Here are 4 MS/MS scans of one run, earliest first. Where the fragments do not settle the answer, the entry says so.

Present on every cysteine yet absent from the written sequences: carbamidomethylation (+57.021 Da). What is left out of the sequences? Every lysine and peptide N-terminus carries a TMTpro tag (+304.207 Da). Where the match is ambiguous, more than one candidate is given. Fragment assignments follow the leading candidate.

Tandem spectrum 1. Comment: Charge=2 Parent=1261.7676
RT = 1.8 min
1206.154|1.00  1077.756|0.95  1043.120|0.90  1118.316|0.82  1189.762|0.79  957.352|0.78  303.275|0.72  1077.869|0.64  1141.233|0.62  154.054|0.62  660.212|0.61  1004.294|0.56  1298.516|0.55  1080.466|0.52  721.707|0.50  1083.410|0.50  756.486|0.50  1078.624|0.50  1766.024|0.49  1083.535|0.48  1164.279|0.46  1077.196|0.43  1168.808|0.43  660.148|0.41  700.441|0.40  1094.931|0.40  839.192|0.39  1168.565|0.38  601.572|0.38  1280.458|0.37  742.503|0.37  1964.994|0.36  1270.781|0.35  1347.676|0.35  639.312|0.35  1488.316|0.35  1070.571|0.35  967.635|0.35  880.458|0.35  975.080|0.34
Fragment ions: none made
Suggested sequence: none found
Observed mass: 2521.521 Da

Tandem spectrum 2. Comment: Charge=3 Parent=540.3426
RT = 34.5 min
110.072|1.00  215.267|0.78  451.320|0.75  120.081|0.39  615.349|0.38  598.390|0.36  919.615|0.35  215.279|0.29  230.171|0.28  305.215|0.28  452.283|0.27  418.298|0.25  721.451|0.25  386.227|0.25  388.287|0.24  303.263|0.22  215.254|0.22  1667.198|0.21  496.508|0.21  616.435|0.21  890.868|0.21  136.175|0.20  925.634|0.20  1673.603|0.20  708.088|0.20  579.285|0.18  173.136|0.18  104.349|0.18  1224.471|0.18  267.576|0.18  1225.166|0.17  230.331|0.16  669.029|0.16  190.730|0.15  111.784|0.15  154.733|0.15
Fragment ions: none made
Suggested sequence: unidentified
Observed mass: 1618.006 Da

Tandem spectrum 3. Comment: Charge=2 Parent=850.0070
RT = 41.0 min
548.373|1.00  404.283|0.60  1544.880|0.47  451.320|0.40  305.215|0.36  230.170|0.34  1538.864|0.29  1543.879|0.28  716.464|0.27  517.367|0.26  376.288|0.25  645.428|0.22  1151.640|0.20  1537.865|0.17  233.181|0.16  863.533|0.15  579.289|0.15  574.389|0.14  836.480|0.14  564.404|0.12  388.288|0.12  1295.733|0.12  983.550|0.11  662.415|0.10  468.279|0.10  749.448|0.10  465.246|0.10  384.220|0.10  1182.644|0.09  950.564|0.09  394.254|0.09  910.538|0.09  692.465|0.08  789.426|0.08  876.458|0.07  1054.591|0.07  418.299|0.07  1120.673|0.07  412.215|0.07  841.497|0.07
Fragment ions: none made
Suggested sequence: not identified
Observed mass: 1697.999 Da

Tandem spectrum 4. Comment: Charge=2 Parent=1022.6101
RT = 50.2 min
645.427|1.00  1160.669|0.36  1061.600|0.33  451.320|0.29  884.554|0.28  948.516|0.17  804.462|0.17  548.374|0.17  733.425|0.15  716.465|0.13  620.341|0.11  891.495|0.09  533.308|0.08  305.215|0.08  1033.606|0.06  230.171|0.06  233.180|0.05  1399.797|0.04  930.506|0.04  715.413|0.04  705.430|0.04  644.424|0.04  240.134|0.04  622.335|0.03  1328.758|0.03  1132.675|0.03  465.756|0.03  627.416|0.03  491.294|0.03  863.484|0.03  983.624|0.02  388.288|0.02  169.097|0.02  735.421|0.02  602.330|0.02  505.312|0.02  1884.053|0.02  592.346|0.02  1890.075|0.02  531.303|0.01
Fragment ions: none made
Suggested sequence: unidentified
Observed mass: 2043.206 Da

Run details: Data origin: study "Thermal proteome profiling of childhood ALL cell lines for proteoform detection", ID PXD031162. The sample comes from Homo sapiens. Sample details: material: cells; health: childhood B cell precursor acute lymphoblastic leukemia; extract: soluble protein after heat treatment; fraction: 56. The proteins were cleaved with trypsin. Spectra from Q Exactive HF, fragmentation method HCD.